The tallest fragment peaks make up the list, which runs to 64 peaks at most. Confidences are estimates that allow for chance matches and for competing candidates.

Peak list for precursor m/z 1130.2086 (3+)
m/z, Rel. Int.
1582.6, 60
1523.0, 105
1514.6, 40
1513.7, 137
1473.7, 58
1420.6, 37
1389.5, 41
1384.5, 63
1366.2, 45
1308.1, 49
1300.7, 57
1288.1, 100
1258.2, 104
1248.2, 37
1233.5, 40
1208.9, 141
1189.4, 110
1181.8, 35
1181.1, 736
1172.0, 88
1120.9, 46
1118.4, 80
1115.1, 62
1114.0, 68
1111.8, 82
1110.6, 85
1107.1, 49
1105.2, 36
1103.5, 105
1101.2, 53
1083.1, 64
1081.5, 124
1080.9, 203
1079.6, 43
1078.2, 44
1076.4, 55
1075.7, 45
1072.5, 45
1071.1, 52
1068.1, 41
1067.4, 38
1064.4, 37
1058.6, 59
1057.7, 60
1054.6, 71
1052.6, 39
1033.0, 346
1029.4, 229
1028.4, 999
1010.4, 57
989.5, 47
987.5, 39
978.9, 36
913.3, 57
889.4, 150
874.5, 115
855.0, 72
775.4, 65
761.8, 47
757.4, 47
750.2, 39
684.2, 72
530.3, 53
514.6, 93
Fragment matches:
m/z 514.6: b7²⁺
m/z 530.3: y3
m/z 761.8: b13²⁺
m/z 775.4: y6
m/z 855.0: b14²⁺
m/z 874.5: y7
m/z 889.4: b15-H3PO4²⁺
m/z 913.3: b6
m/z 987.5: b17-H3PO4²⁺
m/z 989.5: y8
m/z 1010.4: b7-H2O
m/z 1028.4: b7
m/z 1029.4: b7 isotope
m/z 1172.0: y21-H2O²⁺
m/z 1181.1: y21²⁺
m/z 1189.4: y10 or y22-H3PO4²⁺
m/z 1208.9: b21-H3PO4²⁺
m/z 1258.2: b21²⁺
m/z 1473.7: y27-H3PO4²⁺
m/z 1513.7: y13
m/z 1514.6: y13 isotope
m/z 1523.0: y27²⁺
Candidate: [TMT6plex]-DAPERDDPPASAAWS[Phospho]PVQAEDVSSAGPK[TMT6plex], 98%
Modifications: a TMT 6/10/11-plex tag on the N-terminus, phosphorylation on S15 and a TMT 6/10/11-plex tag on K28 | Chemical formula: C137[13C]8H225N36[15N]2O53P | Theoretical neutral mass: 3387.6026 Da | Cleavages seen: 10 of 27 | Observed mass: 3387.604 Da

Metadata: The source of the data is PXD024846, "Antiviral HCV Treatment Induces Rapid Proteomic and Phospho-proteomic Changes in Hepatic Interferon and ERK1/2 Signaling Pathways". The sample derives from Homo sapiens. Conditions of this sample: material: liver biopsy; clinical group: chronic hepatitis C virus infection; treatment: before and after direct-acting antiviral therapy mixed in TMT plex. Acquired on Orbitrap Fusion. Fragments were measured at unit resolution, so match them within 0.5 m/z.